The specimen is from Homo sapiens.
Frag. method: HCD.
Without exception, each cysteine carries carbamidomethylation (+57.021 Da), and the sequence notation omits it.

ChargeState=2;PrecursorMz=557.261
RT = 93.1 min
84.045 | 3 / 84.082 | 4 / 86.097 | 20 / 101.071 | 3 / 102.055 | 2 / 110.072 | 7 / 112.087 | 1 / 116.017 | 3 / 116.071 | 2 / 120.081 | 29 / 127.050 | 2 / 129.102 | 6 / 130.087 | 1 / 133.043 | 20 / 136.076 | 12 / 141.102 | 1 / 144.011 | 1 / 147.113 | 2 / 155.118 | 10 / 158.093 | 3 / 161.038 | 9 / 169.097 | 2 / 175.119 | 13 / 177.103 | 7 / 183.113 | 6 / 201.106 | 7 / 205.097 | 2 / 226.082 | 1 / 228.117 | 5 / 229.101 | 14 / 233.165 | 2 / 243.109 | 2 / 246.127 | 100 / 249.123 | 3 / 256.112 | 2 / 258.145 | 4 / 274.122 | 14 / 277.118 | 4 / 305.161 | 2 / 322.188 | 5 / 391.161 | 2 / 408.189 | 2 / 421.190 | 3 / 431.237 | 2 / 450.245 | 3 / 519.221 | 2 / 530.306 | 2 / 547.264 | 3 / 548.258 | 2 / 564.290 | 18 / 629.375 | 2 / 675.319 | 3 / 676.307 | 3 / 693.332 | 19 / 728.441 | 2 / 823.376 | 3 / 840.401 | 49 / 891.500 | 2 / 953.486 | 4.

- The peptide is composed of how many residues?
  8 residues long.

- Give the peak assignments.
  84.045 (immonium E-18), 86.097 (immonium L/I), 101.071 (immonium Q), 102.055 (immonium E), 112.087 (immonium R-17), 120.081 (immonium F), 133.043 (a1), 158.093 (y1-17), 175.119 (y1), 243.109 (internal NQ), 246.127 (a2), 249.123 (internal FE-28), 256.112 (b2-18), 274.122 (b2), 277.118 (internal FE), 305.161 (y2-17), 322.188 (y2), 391.161 (internal FEN), 421.190 (b3), 450.245 (y3), 519.221 (internal FENQ), 547.264 (y4-17), 548.258 (precursor-18^2), 564.290 (y4), 675.319 (y5-18), 676.307 (y5-17), 693.332 (y5), 823.376 (y6-17), 840.401 (y6), 953.486 (y7)

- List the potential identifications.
  - CLFENQFR	0.99

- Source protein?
  Eosinophil peroxidase (EPX, P11678), residues 635 to 642.